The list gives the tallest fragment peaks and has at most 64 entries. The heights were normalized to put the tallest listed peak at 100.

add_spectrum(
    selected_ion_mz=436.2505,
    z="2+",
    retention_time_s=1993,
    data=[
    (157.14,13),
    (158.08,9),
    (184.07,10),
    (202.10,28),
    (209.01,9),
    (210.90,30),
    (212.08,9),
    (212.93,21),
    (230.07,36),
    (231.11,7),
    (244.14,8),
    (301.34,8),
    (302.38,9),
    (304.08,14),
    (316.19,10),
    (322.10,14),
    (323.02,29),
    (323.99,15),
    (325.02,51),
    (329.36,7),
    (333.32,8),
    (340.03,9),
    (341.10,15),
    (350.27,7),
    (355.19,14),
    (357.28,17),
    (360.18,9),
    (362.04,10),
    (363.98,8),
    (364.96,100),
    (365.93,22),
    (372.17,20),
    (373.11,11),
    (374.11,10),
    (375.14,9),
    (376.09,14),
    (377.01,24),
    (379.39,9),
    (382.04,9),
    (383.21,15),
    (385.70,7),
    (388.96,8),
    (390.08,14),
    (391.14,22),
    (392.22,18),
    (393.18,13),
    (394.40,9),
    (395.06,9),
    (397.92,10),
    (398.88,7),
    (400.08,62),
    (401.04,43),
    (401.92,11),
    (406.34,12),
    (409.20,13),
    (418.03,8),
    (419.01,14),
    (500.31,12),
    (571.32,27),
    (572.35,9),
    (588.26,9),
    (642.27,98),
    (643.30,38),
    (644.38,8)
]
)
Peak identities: no assignments
ID: no confident match
Precursor neutral mass: 870.486 Da

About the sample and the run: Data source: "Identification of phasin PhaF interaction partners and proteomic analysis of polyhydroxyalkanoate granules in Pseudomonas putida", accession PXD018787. The analysed material came from Pseudomonas putida KT2440. Sample details: strain: KT2440; material: soluble cell lysate, Ni-Sepharose eluate; treatment: none (no bait); medium: M63 nitrogen-limited minimal medium with 15 mM sodium octanoate; time: 24 hours; extract: Ni-Sepharose affinity elution. Peptides were produced with trypsin as the protease. Fragmentation was carried out by CID, with LTQ Orbitrap Velos as the instrument. MS2 resolution: low (0.5 m/z tolerance).